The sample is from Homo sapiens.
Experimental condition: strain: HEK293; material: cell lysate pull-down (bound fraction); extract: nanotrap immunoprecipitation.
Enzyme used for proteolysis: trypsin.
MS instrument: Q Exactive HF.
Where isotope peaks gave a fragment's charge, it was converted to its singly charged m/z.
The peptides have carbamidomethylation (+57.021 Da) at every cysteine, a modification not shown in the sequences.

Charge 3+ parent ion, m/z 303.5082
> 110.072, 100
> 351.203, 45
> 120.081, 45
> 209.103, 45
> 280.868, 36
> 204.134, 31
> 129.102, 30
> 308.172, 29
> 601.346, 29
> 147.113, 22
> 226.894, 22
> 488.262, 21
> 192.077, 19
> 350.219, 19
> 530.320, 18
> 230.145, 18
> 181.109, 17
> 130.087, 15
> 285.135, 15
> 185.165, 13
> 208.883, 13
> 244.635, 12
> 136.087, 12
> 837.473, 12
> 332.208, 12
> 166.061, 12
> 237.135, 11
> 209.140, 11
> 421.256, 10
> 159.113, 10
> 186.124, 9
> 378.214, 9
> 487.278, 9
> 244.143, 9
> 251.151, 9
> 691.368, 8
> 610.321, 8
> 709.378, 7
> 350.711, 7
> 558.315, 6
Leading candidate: AHVLHFGK
How sure: confident, 99%
Modified residues: none
Chemical formula: C43H65N13O9
Calculated monoisotopic mass: 907.5028 Da
Error: -0.1 ppm
Explained intensity: 73%
Protein: Mini-chromosome maintenance complex-binding protein (MCMBP, Q9BTE3)
Residues: 94-101
Species: Homo sapiens
Order not fixed by the main ion series: none
Peak labels: 110.072 immonium H; 120.081 immonium F; 129.102 y(1)-H2O+; 130.087 y(1)-NH3+; 147.113 y(1)+; 181.109 a(2)+; 186.124 y(2)-H2O+; 204.134 y(2)+; 209.103 b(2)+; 209.140 HV-CO internal; 237.135 HV internal; 244.635 y(4)++; 251.151 LH internal; 285.135 HF internal; 308.172 b(3)+; 350.219 HVL internal; 350.711 y(6)++; 351.203 y(3)+; 421.256 b(4)+; 487.278 HVLH internal; 488.262 y(4)+; 530.320 a(5)+; 558.315 b(5)+; 601.346 y(5)+; 837.473 y(7)+